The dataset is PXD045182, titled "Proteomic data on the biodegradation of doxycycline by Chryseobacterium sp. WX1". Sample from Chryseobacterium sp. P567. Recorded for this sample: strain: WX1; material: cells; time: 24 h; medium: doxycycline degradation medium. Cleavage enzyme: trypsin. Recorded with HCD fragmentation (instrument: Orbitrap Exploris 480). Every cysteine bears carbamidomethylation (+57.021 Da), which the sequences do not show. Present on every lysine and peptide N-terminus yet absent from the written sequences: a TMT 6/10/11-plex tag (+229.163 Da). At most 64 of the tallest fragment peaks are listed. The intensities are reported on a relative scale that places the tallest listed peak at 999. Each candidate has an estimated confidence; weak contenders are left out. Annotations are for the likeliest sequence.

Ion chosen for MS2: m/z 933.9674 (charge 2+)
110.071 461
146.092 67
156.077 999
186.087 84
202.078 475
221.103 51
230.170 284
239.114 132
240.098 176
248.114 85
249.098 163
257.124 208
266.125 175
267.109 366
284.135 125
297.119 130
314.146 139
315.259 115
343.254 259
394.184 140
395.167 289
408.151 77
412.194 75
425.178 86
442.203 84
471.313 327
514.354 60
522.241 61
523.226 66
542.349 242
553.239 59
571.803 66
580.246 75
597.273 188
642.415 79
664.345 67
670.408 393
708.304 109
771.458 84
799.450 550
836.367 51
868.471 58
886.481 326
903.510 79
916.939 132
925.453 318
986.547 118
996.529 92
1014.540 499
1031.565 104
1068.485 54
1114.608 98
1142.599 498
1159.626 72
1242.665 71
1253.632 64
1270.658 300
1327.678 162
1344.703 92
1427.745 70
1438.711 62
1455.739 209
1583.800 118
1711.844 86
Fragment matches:
y1 156.077
y2 284.135
y3 412.194
y5 597.273
y9 1068.485
b1 343.254
b2 471.313
b3 542.349
b4 670.408
b5 799.450
b6 886.481
b7 1014.540
b8 1142.599
b9 1270.658
b10 1327.678
b11 1455.739
b12 1583.800
b13 1711.844
y2-H2O 266.125
y2-NH3 267.109
y3-H2O 394.184
y3-NH3 395.167
y4-H2O 522.241
y4-NH3 523.226
y5-NH3 580.246
y6-NH3 708.304
y7-NH3 836.367
b6-H2O 868.471
b7-H2O 996.529
b9-NH3 1253.632
b11-NH3 1438.711
a1 315.259
a3 514.354
a4 642.415
a5 771.458
a7 986.547
a8 1114.608
a9 1242.665
a11 1427.745
prec-NH3++ 925.453
int(QG) 186.087
int(QQ) 257.124
int(QQG) 314.146
int(QQQG) 442.203
imm. H 110.071
whole tag 230.170
Putative peptide: LQAQESQQQGQQQH [99%]
Chemical formula: C73[13C]4H124N25[15N]O28
Calculated monoisotopic mass: 1865.9183 Da
Explained intensity: 81%
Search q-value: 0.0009
Peptide ends: one end was not made by the enzyme
Order not shown by the fragments: none